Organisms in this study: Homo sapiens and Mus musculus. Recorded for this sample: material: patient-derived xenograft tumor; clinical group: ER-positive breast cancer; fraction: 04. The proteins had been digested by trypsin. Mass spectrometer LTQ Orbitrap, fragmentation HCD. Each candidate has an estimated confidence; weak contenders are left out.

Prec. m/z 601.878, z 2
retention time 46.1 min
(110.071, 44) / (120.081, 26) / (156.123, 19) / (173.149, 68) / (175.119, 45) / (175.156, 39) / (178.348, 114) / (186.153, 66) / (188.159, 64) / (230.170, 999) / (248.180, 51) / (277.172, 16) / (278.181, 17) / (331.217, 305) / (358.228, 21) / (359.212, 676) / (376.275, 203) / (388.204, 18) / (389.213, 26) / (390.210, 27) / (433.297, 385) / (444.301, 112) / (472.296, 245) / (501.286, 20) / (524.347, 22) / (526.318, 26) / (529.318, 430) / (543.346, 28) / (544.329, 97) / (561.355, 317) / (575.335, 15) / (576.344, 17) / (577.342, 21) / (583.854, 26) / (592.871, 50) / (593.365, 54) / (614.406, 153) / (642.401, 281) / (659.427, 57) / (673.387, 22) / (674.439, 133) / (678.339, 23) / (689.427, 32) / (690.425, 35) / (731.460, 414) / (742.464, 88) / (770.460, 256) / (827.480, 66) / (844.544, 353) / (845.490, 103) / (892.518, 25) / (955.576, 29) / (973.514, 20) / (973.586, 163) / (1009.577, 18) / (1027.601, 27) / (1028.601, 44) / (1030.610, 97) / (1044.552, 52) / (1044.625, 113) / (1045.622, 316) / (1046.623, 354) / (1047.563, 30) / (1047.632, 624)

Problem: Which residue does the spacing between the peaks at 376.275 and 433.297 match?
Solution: The distance between the peaks is 57.022, which fits the residue mass of glycine (G), 57.021.

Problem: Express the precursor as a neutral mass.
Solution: Result 1201.741 Da; calc: (m/z − 1.00728) × 2.

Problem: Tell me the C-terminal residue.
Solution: K, lysine.

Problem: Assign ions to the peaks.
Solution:
- 376.275: y1
- 433.297: y2
- 561.355: y3
- 674.439: y4
- 731.460: y5
- 844.544: y6
- 359.212: b1
- 472.296: b2
- 529.318: b3
- 642.401: b4
- 770.460: b5
- 827.480: b6
- 543.346: y3-H2O
- 544.329: y3-NH3
- 331.217: a1
- 444.301: a2
- 614.406: a4
- 742.464: a5
- 592.871: precursor-H2O++
- 593.365: precursor-NH3++
- 230.170: tag ion

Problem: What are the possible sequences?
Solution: (tmt)-ELGLQGK(tmt) (prob. 99%)

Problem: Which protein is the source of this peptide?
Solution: Microtubule-associated protein 1A (MAP1A, P78559, Homo sapiens), residues 703 to 709.

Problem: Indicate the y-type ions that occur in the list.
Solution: y1, y2, y3, y4, y5 and y6.